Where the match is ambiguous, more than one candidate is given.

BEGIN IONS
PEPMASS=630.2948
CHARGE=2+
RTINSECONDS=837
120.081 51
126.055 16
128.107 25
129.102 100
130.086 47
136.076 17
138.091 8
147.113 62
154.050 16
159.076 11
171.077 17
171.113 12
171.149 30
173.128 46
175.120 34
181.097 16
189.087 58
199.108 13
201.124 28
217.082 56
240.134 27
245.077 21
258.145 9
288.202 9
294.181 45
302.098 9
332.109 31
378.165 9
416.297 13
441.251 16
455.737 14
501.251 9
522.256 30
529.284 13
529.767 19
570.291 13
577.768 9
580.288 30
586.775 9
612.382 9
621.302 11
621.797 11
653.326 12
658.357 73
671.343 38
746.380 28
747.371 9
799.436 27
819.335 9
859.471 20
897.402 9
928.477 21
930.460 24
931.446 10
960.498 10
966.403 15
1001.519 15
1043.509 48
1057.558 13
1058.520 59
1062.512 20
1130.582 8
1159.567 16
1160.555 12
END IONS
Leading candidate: SEDEKTEFFK
Reliability: 0.99
Modified residues: none; Elemental formula: C56H82N12O21; Calculated monoisotopic mass: 1258.5717 Da; Precursor mass error: +2.6 ppm; Explained intensity: 51%; Bonds covered: 9 of 9; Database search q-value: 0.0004; Species: Mus musculus
Explained peaks: 129.10 [y1-H2O], 147.11 [y1], 189.09 [a2], 217.08 [b2], 120.08 [immonium F], 1043.51 [y8], 130.09 [y1-NH3], 294.18 [y2], 671.34 [y5], 332.11 [b3], 522.26 [y8²⁺], 799.44 [y6], 240.13 [internal EK-H2O], 928.48 [y7], 245.08 [internal ED], 441.25 [y3], 966.40 [b8], 455.74 [y7-H2O²⁺], 570.29 [y4], 653.33 [y5-H2O], 586.78 [y9²⁺], 378.17 [internal TEF], 819.34 [b7], 258.15 [internal EK], 577.77 [y9-H2O²⁺]

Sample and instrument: Material from Mus musculus was analysed. Sample details: material: bone marrow-derived macrophages; genotype: Asc knockout; treatment: LPS plus ATP; dose: LPS 500 ng/mL, ATP 5 mM; extract: anti-ASC immunoprecipitation. The peptides come from proteins digested with trypsin. Spectra from Q Exactive HF, fragmentation method HCD.